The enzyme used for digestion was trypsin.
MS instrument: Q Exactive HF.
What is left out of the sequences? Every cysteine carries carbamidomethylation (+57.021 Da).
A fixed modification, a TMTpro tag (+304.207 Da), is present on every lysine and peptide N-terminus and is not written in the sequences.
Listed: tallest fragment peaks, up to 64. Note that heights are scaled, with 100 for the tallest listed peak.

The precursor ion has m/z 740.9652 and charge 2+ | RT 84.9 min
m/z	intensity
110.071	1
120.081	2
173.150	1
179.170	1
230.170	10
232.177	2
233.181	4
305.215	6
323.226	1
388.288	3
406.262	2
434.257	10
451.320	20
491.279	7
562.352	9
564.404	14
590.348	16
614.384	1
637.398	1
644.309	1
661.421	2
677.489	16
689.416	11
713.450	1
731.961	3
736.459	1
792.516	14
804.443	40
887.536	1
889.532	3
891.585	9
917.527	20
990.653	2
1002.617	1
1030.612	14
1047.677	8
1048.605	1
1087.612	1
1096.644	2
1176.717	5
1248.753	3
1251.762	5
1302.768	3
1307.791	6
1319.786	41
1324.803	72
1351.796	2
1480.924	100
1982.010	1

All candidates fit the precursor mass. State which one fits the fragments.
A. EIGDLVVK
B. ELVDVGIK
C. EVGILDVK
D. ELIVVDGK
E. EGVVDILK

E, EGVVDILK. Matches (b and y ions) = 4 for A, 6 for B, 6 for C, 4 for D and 14 for E.

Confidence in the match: very high
Assigned peaks:
305.215 → tag ion
406.262 → a1
434.257 → b1
451.320 → y1
491.279 → b2
562.352 → a3
564.404 → y2
590.348 → b3
661.421 → a4
677.489 → y3
689.416 → b4
731.961 → prec-H2O++
792.516 → y4
804.443 → b5
889.532 → a6
891.585 → y5
917.527 → b6
990.653 → y6
1002.617 → a7
1030.612 → b7
1047.677 → y7
1480.924 → prec